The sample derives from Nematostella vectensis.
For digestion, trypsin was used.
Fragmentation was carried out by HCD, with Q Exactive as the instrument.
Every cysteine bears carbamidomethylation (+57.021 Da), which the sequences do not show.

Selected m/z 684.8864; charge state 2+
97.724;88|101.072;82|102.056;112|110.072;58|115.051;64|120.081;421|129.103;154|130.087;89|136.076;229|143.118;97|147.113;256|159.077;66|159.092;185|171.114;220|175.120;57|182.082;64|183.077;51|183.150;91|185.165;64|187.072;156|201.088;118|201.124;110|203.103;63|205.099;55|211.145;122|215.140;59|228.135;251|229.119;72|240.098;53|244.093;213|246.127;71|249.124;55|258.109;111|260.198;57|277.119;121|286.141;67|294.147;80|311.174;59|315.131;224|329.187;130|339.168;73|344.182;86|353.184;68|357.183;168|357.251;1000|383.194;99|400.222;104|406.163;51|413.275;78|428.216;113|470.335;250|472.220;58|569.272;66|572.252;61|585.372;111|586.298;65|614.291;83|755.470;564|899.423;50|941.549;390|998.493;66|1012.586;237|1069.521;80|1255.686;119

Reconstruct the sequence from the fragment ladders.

Precursor neutral mass is 1367.758 Da (m/z 684.8864, charge state 2+).

y-ion ladder, read starting at the C-terminus, from H2O plus a proton (19.018):
y1 147.113: +128.095 = K
y2 260.198: +113.085 = L/I
y3 357.251: +97.053 = P
y4 470.335: +113.084 = L/I
y 755.470: +285.135 = a gap that may be E + R, or V + W (this step gives no order)
y 941.549: +186.079 = W
y 1012.586: +71.037 = A
Taking the last y ion from MH+ leaves 356.18 = residues left unassigned

The b ions, taken from the N-terminus, build up from a proton (1.007):
b2 171.114: +170.107 = a gap that may be A + V, or G + L/I (this step gives no order)
b3 228.135: +57.021 = G
b5 428.216: +200.081 = a gap that may be A + E (this step gives no order)
b6 614.291: +186.075 = W
b 899.423: +285.132 = a gap that may be E + R, or V + W (this step gives no order)

Across the two ladders, b 228.135 to the complement of y 1012.586: 129.05 = E

The steps fix [gap 170.107]GEAW[gap 285.132]LPLK, where a mass stands for residues that they leave open. L is written for L/I.

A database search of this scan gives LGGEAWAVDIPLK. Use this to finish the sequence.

170.107 Da is LG, whose residues add up to 170.106.
285.132 Da is AVD, whose residues add up to 285.132.
Its calculated mass is 1367.745 Da, and the precursor gives 1367.758.

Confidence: 0.99
Labelled peaks: 357.251 = y3, 755.470 = y7, 941.549 = y8, 147.113 = y1, 228.135 = b3, 470.335 = y4, 1012.586 = y9, 315.131 = int(GGEA), 171.114 = b2, 244.093 = int(GGE), 159.092 = imm(W), 187.072 = int(GE), 129.103 = y1-H2O, 211.145 = int(IP), 201.088 = int(EA), 428.216 = b5, 102.056 = imm(E), 258.109 = int(GEA), 201.124 = int(DI-CO), 400.222 = a5, 143.118 = a2, 183.150 = int(IP-CO), 130.087 = y1-NH3, 614.291 = b6, 339.168 = b4-H2O, 229.119 = int(DI), 286.141 = int(AVD), 159.077 = int(GE-CO), 586.298 = a6, 115.051 = int(GG), 472.220 = int(WAVD), 260.198 = y2, 240.098 = int(GEA-H2O), 183.077 = int(EA-H2O), 899.423 = b9